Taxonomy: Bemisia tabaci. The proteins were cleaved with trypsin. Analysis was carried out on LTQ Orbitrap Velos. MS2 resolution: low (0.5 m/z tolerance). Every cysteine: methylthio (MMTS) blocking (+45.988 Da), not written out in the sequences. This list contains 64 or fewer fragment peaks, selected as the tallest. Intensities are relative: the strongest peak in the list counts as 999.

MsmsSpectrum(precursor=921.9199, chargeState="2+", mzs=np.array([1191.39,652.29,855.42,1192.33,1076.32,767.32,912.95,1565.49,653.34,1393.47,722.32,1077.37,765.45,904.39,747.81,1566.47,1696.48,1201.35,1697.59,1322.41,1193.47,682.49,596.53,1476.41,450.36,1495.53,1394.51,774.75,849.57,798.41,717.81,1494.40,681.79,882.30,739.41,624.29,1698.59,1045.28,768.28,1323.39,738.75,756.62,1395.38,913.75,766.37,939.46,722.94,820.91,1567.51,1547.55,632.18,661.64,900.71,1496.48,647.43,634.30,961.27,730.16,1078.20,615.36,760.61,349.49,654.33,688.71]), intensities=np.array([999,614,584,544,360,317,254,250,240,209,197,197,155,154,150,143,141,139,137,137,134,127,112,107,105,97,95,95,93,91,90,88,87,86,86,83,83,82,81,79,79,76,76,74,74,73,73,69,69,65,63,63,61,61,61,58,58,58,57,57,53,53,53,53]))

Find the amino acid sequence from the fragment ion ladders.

The uncharged mass of the precursor at m/z 921.9199 (2+) is 1841.825 Da.

Here is the y series, read from the C-terminus and starting from water plus a proton (19.018):
y ion 450.36: +431.34 = unidentified residues
y ion 652.29: +201.93 = a mass that would fit A + M, or D + S, or T + T
y ion 767.32: +115.03 = D
y ion 882.30: +114.98 = D
y ion 1045.28: +162.98 = Y
y ion 1201.35: +156.07 = R
MH+ - last y ion: 641.48 = unidentified residues

b ladder as read from the N-terminus, with a proton (1.007) as the base:
b ion 798.41: +797.40 = unidentified residues
b ion 961.27: +162.86 = Y
b ion 1076.32: +115.05 = D
b ion 1191.39: +115.07 = D
b ion 1322.41: +131.02 = M
b ion 1393.47: +71.06 = A
b ion 1494.40: +100.93 = T
b ion 1565.49: +71.09 = A
b ion 1696.48: +130.99 = M
MH+ - H2O - last b ion: 128.34 = K/Q

Partial sequence: <gap 641.48>RYDDMATAM(K/Q).

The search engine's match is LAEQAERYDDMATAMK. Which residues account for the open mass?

The gap of 641.48 is LAEQAE, calculated 641.302.
The peptide's calculated mass is 1841.829 Da.

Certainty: very strong
Ion assignments:
b10: 1191.39
y6: 652.29
b10 isotope: 1192.33
b9: 1076.32
y7: 767.32
precursor-H2O^2: 912.95
b14: 1565.49
y6 isotope: 653.34
b12: 1393.47
b9 isotope: 1077.37
y13^2: 765.45
b13^2: 747.81
b14 isotope: 1566.47
b15: 1696.48
y10: 1201.35
b15 isotope: 1697.59
b11: 1322.41
b13-H2O: 1476.41
y4: 450.36
b13 isotope: 1495.53
b12 isotope: 1394.51
b7: 798.41
b13: 1494.40
y8: 882.30
b6-H2O: 624.29
y9: 1045.28
y7 isotope: 768.28
b11 isotope: 1323.39
y14-H2O^2: 820.91
b14-H2O: 1547.55
b11^2: 661.64
y6-H2O: 634.30
b8: 961.27